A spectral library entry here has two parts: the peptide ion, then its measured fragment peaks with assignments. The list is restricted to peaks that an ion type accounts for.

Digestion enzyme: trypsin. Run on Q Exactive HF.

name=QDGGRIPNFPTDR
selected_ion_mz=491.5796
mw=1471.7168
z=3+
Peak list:
120.08;100[imm F]  158.09;6[y1-NH3]  175.12;63[y1]  184.11;5[internal PN-CO]  212.10;25[internal PN]  216.10;6[a2]  226.08;11[b2-H2O]  227.07;6[b2-NH3]  244.09;5[b2]  271.15;8[internal GGR]
273.12;7[a3]  391.19;21[y3]  470.24;6[y4-H2O]  488.25;66[y4]  497.21;26[b5-NH3]  592.29;9[b11++]  610.30;14[b6-NH3]  615.32;7[y11++]  635.31;9[y5]  821.38;28[b8-NH3]
846.41;9[y7]  941.48;7[y8-H2O]
//
Posterior probability: 99%

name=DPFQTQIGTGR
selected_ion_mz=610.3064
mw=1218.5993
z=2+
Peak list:
120.08;100[imm F]  141.07;11[internal GT-H2O]  158.09;12[y1-NH3]  159.08;12[internal GT]  175.12;43[y1]  185.09;45[a2]  212.10;14[internal QT-H2O]  213.09;42[b2]  230.11;15[internal QT]  232.14;12[y2]
342.15;16[b3-H2O]  360.16;13[b3]  373.18;9[y4-NH3]  390.21;40[y4]  503.29;28[y5]  614.33;12[y6-NH3]  631.35;24[y6]  732.40;82[y7]  842.45;10[y8-H2O]  843.43;26[y8-NH3]
860.46;41[y8]  1007.52;21[y9]
//
Posterior probability: 99%

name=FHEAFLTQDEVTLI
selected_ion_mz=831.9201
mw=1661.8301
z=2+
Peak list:
120.08;43[imm F]  245.19;43[y2]  285.13;100[b2]  414.18;66[b3]  485.21;59[b4]  604.29;38[a5]  632.28;61[b5]  745.36;100[b6]  846.42;52[b7]  1089.50;43[b9]
//
Posterior probability: 99%

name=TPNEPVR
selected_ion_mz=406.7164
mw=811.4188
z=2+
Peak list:
171.11;16[a2]  175.12;46[y1]  212.10;21[internal PN]  354.21;20[y3-NH3]  371.24;87[y3]  482.27;16[y4-H2O]  500.28;27[y4]  614.32;100[y5]  711.37;24[y6]
//
Posterior probability: 99%